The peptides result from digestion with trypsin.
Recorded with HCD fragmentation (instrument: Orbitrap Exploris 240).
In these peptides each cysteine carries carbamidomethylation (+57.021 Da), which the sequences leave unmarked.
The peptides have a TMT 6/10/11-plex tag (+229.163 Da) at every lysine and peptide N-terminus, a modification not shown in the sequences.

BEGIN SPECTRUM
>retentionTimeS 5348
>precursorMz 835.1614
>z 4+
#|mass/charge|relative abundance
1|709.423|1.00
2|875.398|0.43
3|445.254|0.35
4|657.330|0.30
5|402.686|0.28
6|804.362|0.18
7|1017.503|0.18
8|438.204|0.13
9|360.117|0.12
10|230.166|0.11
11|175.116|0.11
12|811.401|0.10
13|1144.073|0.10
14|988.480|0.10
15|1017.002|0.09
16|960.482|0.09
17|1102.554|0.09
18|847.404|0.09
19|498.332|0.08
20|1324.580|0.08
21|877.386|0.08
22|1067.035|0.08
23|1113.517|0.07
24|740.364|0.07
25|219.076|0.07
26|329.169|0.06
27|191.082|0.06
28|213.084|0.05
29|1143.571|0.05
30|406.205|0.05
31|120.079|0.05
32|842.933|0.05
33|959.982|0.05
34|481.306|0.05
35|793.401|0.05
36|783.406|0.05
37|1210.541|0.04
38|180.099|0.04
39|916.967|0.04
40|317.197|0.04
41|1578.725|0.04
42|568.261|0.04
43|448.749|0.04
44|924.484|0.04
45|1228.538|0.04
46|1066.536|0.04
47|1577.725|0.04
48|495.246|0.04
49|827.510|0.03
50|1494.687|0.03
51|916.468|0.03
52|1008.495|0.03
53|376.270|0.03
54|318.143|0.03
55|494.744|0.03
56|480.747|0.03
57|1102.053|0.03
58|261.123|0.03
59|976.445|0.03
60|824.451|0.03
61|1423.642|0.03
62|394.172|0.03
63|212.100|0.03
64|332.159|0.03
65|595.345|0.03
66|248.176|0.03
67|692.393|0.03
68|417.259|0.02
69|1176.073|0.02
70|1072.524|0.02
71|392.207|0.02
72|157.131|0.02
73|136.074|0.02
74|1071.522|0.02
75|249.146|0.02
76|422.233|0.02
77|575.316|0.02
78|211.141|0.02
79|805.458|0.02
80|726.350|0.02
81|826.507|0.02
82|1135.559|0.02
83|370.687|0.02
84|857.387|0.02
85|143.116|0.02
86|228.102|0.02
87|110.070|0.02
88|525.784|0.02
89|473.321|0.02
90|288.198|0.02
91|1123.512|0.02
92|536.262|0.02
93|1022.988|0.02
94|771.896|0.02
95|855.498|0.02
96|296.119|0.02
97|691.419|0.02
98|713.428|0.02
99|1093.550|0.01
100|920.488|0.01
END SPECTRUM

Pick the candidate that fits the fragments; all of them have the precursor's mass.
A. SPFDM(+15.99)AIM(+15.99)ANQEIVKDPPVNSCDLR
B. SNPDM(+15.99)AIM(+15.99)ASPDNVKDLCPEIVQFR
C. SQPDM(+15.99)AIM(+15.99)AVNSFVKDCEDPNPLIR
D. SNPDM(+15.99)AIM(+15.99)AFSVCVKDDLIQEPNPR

C - SQPDM(+15.99)AIM(+15.99)AVNSFVKDCEDPNPLIR. b and y ions matched to peaks: 3 for A, 2 for B, 20 for C and 4 for D.

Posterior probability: 0.99
Labelled peaks:
y1 +R	175.116
y2 +I	288.198
y4 +PL	498.332
y6 +PN	709.423
y7 +D	824.451
y9 +CE	1113.517
y10 +D	1228.538
y11(2+) +K	793.401
y12(2+) +V	842.933
y13(2+) +F	916.468
y14(2+) +S	959.982
y15(2+) +N	1017.002
y16(2+) +V	1066.536
y17(2+) +A	1102.053
b1 +S	317.197
b2 +Q	445.254
b4 +PD	657.330
b5 +M(+15.99)	804.362
b6 +A	875.398
b7 +I	988.480
y4-NH3	481.306
y5-NH3	595.345
y6-NH3	692.393
y10-H2O	1210.541
y15-NH3(2+)	1008.495
y17-NH3(2+)	1093.550
b5-CH4SO	740.364
b6-CH4SO	811.401
b6-H2O	857.387
b7-CH4SO	924.484
b8-CH4SO	1071.522
a2	417.259
a6	847.404
a7	960.482
int M(+15.99)A-CO	191.082
int PL	211.141
int PN	212.100
int PD	213.084
int M(+15.99)A	219.076
int IM(+15.99)	261.123
int M(+15.99)AV	318.143
int M(+15.99)AI	332.159
int PDM(+15.99)	360.117
int PNPL	422.233
int SFVK	691.419
F immonium	120.079
cleaved tag	230.166
y13(2+) isotope	916.967
y15(2+) isotope	1017.503
y16(2+) isotope	1067.035
b8-CH4SO isotope	1072.524